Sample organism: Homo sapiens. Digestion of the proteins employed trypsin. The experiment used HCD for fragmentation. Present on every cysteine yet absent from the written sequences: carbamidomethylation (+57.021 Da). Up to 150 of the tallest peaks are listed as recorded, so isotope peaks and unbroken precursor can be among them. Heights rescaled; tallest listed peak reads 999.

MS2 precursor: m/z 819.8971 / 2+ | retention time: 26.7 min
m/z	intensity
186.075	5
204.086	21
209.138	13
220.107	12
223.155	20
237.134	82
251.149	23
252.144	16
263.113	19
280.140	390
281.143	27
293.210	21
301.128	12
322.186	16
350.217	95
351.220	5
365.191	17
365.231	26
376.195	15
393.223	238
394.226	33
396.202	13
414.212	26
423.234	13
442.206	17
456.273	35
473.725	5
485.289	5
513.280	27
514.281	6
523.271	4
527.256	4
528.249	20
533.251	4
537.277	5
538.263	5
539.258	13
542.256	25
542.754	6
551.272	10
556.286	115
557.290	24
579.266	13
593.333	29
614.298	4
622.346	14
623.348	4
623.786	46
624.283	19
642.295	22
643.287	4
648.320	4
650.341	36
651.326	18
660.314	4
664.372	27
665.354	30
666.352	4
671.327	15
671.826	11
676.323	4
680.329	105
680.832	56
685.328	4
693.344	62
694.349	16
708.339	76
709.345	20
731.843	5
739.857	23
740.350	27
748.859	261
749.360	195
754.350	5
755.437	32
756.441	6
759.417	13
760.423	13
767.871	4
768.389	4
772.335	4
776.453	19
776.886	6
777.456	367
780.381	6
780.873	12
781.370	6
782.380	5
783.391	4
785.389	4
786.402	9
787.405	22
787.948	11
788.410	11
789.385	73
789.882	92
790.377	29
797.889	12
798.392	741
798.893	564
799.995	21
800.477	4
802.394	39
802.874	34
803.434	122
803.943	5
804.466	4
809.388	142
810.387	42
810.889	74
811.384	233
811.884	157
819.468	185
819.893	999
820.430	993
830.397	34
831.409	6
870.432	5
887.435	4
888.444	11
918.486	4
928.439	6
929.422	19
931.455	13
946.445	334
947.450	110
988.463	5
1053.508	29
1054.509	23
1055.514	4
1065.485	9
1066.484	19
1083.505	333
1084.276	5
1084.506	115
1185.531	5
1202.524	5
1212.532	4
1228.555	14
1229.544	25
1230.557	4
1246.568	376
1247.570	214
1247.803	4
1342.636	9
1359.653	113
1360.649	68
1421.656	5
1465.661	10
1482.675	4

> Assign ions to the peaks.
y(2) = 322.19, y(3) = 423.23, y(4) = 537.28, y(6) = 708.34, y(7) = 809.39, y(8) = 946.45, y(8)^2+ = 473.73, y(9) = 1083.51, y(9)^2+ = 542.26, y(10) = 1246.57, y(10)^2+ = 623.79, y(11) = 1359.65, y(11)^2+ = 680.33, y(12)^2+ = 748.86, b(2) = 280.14, b(3) = 393.22, b(4) = 556.29, b(5) = 693.34, b(6) = 830.40, b(7) = 931.46, b(8) = 988.46, y(8)-H2O = 928.44, y(8)-NH3 = 929.42, y(9)-H2O = 1065.49, y(9)-NH3 = 1066.48, y(9)-H2O^2+ = 533.25, y(10)-H2O = 1228.56, y(10)-NH3 = 1229.54, y(11)-NH3 = 1342.64, y(11)-H2O^2+ = 671.33, y(12)-H2O^2+ = 739.86, y(12)-NH3^2+ = 740.35, a(2) = 252.14, a(3) = 365.23, a(5) = 665.35, parent-H2O^2+ = 810.89, parent-NH3^2+ = 811.38, parent^2+ = 819.89, internal HI-CO = 223.16, internal HI = 251.15, internal YH = 301.13, internal HIY = 414.21, internal HIYH = 551.27, b(2) isotope = 281.14, b(3) isotope = 394.23, y(9)^2+ isotope = 542.75, b(4) isotope = 557.29, y(10)^2+ isotope = 624.28, a(5) isotope = 666.35, y(11)-H2O^2+ isotope = 671.83, y(11)^2+ isotope = 680.83, b(5) isotope = 694.35, y(6) isotope = 709.35, y(12)^2+ isotope = 749.36, y(7) isotope = 810.39, parent-NH3^2+ isotope = 811.88, y(8) isotope = 947.45, y(9) isotope = 1084.51, y(10)-NH3 isotope = 1230.56, y(10) isotope = 1247.57, y(11) isotope = 1360.65

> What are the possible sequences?
- (carb)-VHIYHHTGNNTFR [0.99]

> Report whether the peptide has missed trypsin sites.
None present.

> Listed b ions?
b2, b3, b4, b5, b6, b7 and b8.

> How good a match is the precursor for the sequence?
-0.9 ppm, based on a calculated m/z of 819.8978.

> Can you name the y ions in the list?
y2, y3, y4, y6, y7, y8, y9, y10, y11 and y12.